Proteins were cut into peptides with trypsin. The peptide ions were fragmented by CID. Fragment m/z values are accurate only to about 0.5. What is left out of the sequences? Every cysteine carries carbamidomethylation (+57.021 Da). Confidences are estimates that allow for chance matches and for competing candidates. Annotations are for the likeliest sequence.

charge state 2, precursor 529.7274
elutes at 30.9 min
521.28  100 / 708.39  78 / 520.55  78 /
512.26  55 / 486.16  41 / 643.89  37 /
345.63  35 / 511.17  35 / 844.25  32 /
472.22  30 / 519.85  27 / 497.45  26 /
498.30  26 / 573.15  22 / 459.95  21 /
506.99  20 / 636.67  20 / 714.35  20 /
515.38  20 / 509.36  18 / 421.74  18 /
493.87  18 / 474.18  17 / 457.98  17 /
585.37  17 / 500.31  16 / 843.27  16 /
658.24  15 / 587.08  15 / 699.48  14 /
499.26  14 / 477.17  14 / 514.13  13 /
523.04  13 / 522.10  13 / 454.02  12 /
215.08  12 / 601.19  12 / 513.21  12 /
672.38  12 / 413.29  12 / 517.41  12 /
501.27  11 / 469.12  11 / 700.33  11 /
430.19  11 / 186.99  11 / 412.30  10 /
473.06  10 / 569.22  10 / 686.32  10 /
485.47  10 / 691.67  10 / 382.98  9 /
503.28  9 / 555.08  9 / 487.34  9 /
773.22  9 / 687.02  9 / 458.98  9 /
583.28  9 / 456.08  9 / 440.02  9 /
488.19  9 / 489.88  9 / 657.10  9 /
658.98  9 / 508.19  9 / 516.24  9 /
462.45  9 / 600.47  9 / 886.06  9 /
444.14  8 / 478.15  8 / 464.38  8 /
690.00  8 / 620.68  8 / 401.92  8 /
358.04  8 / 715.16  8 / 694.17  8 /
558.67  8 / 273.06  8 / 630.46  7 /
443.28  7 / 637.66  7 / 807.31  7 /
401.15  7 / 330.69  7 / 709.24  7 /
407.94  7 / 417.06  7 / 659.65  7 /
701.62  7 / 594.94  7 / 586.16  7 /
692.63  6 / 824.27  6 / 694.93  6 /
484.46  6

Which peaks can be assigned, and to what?
401.15 = y3+, 457.98 = y4+, 573.15 = y5+, 643.89 = y6+, 186.99 = b2+, 358.04 = b5+, 486.16 = b7+, 601.19 = b8+, 658.24 = b9+, 273.06 = a4+, 520.55 = precursor-H2O++, 487.34 = b7+ M+1

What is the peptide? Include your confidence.
EGGGGGADGPER (prob. 99%)

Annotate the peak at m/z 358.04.
m/z 358.04 represents b5+, namely the first 5 residues (EGGGG), charge 1+.

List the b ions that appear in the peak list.
b2, b5, b7, b8 and b9.

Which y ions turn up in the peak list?
y3, y4, y5 and y6.

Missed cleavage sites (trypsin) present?
Missed cleavages: none.